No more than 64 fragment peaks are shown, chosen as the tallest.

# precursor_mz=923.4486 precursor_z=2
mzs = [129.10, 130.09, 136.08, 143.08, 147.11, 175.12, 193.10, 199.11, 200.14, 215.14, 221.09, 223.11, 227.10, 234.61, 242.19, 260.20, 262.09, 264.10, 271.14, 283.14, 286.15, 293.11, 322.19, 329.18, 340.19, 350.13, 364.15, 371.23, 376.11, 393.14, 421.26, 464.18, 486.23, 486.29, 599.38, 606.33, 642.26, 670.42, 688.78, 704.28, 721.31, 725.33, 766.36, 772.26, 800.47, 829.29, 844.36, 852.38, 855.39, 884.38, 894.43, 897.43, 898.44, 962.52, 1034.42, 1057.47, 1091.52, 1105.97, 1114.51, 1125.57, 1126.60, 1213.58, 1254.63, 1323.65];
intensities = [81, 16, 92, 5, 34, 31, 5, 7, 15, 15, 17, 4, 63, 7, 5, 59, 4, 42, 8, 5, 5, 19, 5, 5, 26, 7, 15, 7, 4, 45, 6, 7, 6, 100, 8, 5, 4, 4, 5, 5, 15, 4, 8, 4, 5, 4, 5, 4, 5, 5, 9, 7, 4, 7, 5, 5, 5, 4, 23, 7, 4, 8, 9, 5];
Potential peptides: {"(carb)-GYEAKEYYEALPELK": 0.99}
PTMs: carbamylation on the N-terminus
Formula: C85H124N18O28
Precursor mass error: -0.3 ppm
Intensity explained: 72%
Cleavages seen: 10 of 14
Protein: Glycogen phosphorylase, liver form (PYGL, P06737)
Position in protein: 726-740
Taxon: Homo sapiens
Precursor neutral mass: 1844.883 Da
Annotated peaks:
y4: 486.29
imm(Y): 136.08
y1-H2O: 129.10
internal PE: 227.10
y2: 260.20
b3: 393.14
b2: 264.10
y1: 147.11
internal LPE: 340.19
internal YE: 293.11
y1-NH3: 130.09
b6: 721.31
internal YEA: 364.15
internal AK: 200.14
y10: 1254.63
y5: 599.38
b4: 464.18
y9: 1125.57
internal PE-CO: 199.11
y3-H2O: 371.23
y8: 962.52
y2-H2O: 242.19
b6-NH3: 704.28
internal EAK: 329.18
b7: 884.38

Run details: Derived from Homo sapiens. Conditions of this sample: material: lung tissue; clinical group: lung squamous cell carcinoma tumor; method: label-free LC-MS/MS, Q Exactive, basic reversed-phase fractionation; fraction: bRPLC fraction 12. For digestion, trypsin was used. The experiment used HCD for fragmentation.